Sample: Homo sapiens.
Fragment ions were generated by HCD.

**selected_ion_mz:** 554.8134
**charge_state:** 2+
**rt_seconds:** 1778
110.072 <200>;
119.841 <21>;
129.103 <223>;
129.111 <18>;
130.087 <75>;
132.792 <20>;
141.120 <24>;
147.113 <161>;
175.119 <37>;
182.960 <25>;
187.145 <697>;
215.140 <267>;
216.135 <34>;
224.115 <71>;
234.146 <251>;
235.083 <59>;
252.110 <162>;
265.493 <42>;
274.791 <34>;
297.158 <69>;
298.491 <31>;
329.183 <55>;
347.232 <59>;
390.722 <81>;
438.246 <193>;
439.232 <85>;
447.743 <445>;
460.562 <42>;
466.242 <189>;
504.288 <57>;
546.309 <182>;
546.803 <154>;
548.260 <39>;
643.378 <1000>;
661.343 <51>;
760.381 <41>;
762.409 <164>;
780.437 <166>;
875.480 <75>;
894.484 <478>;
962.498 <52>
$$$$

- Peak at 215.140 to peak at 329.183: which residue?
  They sit 114.043 apart, and that matches asparagine (N) (residue mass 114.043).

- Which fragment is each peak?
  147.113 = y1 +K, 234.146 = y2 +S, 347.232 = y3 +L, 643.378 = y6 +PAQ, 780.437 = y7 +H, 390.722 = y7^2+, 894.484 = y8 +N, 447.743 = y8^2+, 504.288 = y9^2+ +I, 215.140 = b2 +TI, 329.183 = b3 +N, 466.242 = b4 +H, 875.480 = b8, 438.246 = b8^2+, 962.498 = b9 +S, 129.103 = y1-18, 130.087 = y1-17, 216.135 = y2-18, 439.232 = y8-17^2+, 187.145 = a2, 224.115 = internal-NH-28, 252.110 = internal-NH, 297.158 = internal-PAQ, 110.072 = immonium H

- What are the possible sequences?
  TINHPAQLSK
Confidence: very strong, 99%

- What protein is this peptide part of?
  Voltage-dependent L-type calcium channel subunit beta-1 (CACNB1, Q02641), residues 325 to 334; the same sequence is also encoded elsewhere (other genes: 1).

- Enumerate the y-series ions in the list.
  y1, y2, y3, y6, y7, y8 and y9.